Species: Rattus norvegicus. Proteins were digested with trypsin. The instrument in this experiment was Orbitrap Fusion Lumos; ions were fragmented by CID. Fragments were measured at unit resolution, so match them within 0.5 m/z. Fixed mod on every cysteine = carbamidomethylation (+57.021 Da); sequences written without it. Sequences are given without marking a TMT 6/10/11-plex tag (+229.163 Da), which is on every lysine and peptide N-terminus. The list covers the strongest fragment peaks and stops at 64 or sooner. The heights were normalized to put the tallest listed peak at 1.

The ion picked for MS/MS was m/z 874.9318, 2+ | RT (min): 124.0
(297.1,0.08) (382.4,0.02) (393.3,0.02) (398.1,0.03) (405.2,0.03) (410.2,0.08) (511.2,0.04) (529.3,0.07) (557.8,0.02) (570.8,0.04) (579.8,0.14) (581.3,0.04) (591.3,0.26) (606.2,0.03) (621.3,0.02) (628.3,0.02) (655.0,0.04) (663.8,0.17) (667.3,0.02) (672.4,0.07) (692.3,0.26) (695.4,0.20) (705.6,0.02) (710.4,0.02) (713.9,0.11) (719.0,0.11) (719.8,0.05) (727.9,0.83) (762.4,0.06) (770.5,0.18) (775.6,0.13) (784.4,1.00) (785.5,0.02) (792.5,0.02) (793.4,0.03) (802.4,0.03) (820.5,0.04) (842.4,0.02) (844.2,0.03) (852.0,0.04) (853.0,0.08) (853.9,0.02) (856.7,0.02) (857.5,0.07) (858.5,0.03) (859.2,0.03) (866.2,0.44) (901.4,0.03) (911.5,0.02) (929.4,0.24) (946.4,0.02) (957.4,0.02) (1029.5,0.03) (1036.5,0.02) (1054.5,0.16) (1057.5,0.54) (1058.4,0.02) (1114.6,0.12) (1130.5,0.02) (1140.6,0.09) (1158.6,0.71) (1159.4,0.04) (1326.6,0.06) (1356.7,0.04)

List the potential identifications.
  YGMNPHQTPAQLY 99%

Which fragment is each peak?
m/z 393.3: b1
m/z 405.2: y3-18
m/z 579.8: b8^2
m/z 581.3: b3
m/z 591.3: y5
m/z 663.8: b10^2
m/z 667.3: a4
m/z 692.3: y6
m/z 695.4: b4
m/z 719.0: b11-18^2
m/z 727.9: b11^2
m/z 784.4: b12^2
m/z 792.5: b5
m/z 802.4: y7-18
m/z 820.5: y7
m/z 866.2: prec-18^2
m/z 901.4: a6
m/z 911.5: b6-18
m/z 929.4: b6
m/z 957.4: y8
m/z 1036.5: y9-18
m/z 1054.5: y9
m/z 1057.5: b7
m/z 1058.4: b7 M+1
m/z 1130.5: a8
m/z 1140.6: b8-18
m/z 1158.6: b8
m/z 1159.4: b8 M+1
m/z 1326.6: b10
m/z 1356.7: y12